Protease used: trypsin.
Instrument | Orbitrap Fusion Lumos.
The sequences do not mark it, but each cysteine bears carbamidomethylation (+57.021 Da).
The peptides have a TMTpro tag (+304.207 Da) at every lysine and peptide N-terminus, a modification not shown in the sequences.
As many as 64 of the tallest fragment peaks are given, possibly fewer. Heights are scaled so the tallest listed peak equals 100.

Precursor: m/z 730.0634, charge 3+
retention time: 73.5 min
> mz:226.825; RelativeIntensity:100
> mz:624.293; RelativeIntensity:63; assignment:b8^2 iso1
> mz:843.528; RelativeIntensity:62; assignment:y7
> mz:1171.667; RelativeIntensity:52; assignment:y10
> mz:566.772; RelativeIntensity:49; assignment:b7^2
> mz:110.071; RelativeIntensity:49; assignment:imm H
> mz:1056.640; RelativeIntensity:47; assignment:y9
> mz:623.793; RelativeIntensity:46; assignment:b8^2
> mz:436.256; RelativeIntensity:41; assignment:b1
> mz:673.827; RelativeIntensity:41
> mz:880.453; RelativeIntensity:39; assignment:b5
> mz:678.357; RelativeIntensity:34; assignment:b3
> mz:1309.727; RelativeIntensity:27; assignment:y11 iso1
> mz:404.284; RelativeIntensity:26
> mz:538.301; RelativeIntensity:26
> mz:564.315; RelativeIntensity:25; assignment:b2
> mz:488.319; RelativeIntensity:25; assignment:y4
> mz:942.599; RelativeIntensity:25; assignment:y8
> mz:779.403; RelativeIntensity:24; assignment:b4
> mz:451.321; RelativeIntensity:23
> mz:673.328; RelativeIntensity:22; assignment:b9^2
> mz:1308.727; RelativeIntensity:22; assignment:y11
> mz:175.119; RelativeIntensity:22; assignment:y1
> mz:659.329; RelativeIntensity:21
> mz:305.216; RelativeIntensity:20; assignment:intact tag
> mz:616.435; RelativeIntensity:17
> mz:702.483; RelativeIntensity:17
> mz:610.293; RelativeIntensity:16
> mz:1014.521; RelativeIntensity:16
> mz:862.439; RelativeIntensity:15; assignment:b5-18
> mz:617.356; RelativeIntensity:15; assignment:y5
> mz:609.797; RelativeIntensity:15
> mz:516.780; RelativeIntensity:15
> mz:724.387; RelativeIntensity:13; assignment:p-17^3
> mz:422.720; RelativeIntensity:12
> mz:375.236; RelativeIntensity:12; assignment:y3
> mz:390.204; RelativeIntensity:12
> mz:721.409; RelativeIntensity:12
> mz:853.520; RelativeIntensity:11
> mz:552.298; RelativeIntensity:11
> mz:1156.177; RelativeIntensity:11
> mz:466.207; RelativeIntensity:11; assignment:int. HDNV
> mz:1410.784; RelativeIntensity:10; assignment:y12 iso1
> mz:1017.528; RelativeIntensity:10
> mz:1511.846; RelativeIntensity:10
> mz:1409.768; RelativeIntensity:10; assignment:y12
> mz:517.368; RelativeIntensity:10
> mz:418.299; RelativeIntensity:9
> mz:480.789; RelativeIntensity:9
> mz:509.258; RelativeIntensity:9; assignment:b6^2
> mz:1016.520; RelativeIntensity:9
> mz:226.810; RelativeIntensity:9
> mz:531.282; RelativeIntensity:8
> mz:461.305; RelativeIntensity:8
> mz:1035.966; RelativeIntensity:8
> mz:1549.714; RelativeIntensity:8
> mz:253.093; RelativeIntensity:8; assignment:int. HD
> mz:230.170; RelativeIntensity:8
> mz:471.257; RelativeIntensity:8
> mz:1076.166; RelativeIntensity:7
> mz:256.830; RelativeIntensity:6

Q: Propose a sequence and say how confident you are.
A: MQNTTHDNVILELTVR, probability 99%

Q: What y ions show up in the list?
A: y1, y3, y4, y5, y7, y8, y9, y10, y11 and y12.